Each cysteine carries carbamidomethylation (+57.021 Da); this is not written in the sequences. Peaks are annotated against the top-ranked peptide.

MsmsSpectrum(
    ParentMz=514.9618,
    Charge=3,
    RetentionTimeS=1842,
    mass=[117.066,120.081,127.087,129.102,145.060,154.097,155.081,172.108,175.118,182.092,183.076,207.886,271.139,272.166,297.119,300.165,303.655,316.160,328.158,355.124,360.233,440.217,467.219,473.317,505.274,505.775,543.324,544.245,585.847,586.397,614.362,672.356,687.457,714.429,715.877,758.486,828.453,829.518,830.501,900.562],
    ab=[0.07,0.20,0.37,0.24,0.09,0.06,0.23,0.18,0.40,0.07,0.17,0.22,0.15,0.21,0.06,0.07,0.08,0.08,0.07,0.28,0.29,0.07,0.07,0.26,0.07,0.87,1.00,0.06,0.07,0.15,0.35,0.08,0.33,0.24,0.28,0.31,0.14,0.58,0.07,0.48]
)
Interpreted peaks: 175.12 y1 +R; 360.23 y3 +GK; 473.32 y4 +I; 586.40 y5 +L; 687.46 y6 +T; 758.49 y7 +A; 829.52 y8 +A; 145.06 b2 +SG; 172.11 y3-NH3++; 117.07 a2; 271.14 internal GNV; 300.17 internal GKGG; 328.16 internal NVN
Assignment: SGKGGNVNAATLIGKR
How sure: firm
Modified residues: none
Formula: C64H115N23O21
Error: -0.1 ppm
Share of listed intensity explained: 32%
Bonds covered: 8 of 15
Measured neutral mass: 1541.864 Da
Residues the ladder does not order: S1-G2, K3-N8, G14-K15

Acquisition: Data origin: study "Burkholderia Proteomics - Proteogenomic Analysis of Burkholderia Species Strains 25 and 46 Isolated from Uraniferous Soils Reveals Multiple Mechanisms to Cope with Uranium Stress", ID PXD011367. In terms of species, the sample is from Burkholderia sp. H5.7(2011). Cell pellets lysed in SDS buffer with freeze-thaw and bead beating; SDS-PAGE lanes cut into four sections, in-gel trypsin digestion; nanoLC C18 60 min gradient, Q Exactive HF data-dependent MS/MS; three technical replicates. Sample details: strain: SRS-46; genome: SAMN08567954; material: cells; treatment: untreated (no uranium); dose: 0 µM uranium; time: 1 day; medium: 4 M medium with 0.04% yeast extract. The digest was prepared with trypsin.